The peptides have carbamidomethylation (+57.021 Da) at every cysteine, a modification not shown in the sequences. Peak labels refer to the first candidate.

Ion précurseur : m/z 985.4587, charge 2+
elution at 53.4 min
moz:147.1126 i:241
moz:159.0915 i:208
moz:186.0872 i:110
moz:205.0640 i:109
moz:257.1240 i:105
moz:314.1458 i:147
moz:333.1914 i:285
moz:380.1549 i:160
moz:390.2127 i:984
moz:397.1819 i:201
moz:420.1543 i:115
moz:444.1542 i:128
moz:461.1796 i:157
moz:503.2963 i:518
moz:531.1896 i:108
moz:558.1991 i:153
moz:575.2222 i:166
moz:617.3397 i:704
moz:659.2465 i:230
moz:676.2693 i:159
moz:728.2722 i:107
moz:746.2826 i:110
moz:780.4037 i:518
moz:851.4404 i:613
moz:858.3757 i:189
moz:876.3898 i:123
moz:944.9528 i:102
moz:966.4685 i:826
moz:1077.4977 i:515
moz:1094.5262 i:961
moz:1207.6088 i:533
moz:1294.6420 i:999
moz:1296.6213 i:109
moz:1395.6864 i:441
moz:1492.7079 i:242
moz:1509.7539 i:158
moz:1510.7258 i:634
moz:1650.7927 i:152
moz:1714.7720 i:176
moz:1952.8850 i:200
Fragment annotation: y1 +K at 147.1126, y2 +W at 333.1914, y3 +G at 390.2127, y4 +L at 503.2963, y5 +N at 617.3397, y6 +Y at 780.4037, y7 +A at 851.4404, y8 +D at 966.4685, y9 +Q at 1094.5262, y10 +I at 1207.6088, y11 +S at 1294.6420, y12 +T at 1395.6864, b3 +AGQ at 257.1240, b4 +G at 314.1458, b5 +M(ox) at 461.1796, b6 +N at 575.2222, b7 +T at 676.2693, b9 +SI at 876.3898, y9-NH3 at 1077.4977, y13-NH3 at 1492.7079, b5-CH4SO at 397.1819, b5-NH3 at 444.1542, b6-NH3 at 558.1991, b7-NH3 at 659.2465, b8-NH3 at 746.2826, b9-H2O at 858.3757, int. GQ at 186.0872, int. GM(ox) at 205.0640, int. GM(ox)NT at 420.1543, immonium W at 159.0915
Candidate peptides: {"AGQGM(ox)NTSIQDAYNLGWK": "99%"}
Modifications: oxidation on M5 | Elemental formula: C84H128N24O29S | Mass error: +1.5 ppm | Matched intensity: 85% | Bond coverage: 15 of 17 | From protein: Phenol 2-monooxygenase (SMACR_03046, A0A8S8ZU06) | Observed mass: 1968.903 Da

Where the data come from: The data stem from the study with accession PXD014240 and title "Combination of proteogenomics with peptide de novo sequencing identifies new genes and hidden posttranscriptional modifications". Sample organism: Sordaria macrospora. Sample conditions: strain: R19027 (wild type); genotype: wild type; genome: PRJNA391581; material: mycelium; time: 7 days; medium: BMM liquid medium; method: trypsin digestion, pH 8. The protease here was trypsin.